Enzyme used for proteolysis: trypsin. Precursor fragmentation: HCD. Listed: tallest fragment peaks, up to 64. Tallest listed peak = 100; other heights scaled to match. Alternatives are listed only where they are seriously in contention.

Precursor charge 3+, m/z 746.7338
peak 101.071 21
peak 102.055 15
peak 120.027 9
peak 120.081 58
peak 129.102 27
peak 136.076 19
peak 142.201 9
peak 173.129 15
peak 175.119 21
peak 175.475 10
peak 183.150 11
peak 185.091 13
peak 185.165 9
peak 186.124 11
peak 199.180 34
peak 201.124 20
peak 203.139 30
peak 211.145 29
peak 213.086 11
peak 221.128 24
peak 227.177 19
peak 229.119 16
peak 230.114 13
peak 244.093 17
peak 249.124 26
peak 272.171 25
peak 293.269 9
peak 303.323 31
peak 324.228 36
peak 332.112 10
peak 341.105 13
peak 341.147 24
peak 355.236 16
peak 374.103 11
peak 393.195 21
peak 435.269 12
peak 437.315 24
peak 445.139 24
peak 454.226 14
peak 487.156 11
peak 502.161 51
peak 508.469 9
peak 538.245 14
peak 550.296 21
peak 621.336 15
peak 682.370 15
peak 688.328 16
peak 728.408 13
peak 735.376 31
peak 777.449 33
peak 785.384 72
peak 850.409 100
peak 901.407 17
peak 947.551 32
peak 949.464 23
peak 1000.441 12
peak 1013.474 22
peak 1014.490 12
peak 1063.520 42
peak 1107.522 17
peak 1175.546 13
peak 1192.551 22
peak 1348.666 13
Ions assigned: 850.409: y7 | 120.081: immonium F | 1063.520: y9 | 324.228: b3 | 777.449: b7 | 947.551: b9 | 735.376: y6 | 211.145: b2 | 437.315: b4 | 341.147: int PDQ | 949.464: y8 | 1192.551: y10 | 101.071: immonium Q | 175.119: y1 | 550.296: y4 | 621.336: y5 | 102.055: immonium E | 454.226: int IPDQ | 1175.546: y10-NH3 | 1348.666: y12 | 435.269: y3 | 183.150: a2
Peptide call: LPLIPDQIGVENVDNADFLR
Chance of being right: 0.99
Modifications: none
Chemical formula: C100H160N26O32
Calculated monoisotopic mass: 2237.1692 Da
Matched intensity: 44%
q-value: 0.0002
Observed mass: 2237.180 Da